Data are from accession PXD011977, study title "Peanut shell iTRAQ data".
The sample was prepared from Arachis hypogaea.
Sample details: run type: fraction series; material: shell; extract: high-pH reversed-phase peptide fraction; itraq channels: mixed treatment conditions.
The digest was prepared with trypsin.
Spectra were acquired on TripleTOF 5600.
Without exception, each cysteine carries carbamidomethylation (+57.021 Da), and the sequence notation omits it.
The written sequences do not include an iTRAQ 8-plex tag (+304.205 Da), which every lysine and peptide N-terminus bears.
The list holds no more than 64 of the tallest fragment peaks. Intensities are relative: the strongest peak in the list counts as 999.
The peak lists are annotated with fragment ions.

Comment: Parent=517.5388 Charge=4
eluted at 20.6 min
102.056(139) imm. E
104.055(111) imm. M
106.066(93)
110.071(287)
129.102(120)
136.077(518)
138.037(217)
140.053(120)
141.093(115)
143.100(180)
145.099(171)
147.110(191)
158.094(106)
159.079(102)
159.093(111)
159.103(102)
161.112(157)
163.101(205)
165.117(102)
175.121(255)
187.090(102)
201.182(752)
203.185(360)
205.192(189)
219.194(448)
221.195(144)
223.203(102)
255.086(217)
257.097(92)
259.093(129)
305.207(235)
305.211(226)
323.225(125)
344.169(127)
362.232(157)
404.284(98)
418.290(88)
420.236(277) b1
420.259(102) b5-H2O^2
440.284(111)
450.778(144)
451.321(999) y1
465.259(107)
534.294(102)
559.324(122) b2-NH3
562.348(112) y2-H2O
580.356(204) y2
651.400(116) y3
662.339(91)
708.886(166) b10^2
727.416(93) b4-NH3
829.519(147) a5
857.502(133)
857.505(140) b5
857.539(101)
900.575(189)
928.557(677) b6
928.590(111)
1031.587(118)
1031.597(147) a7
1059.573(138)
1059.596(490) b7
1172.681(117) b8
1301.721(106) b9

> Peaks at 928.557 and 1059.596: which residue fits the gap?
The gap is 131.039, which matches methionine (M), residue mass 131.040.

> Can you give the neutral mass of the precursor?
2066.126 Da. Working: subtract the proton mass 1.00728 from the m/z, then multiply by 4.

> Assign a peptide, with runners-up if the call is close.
{"DRPALAMIEDAEK": "99%"}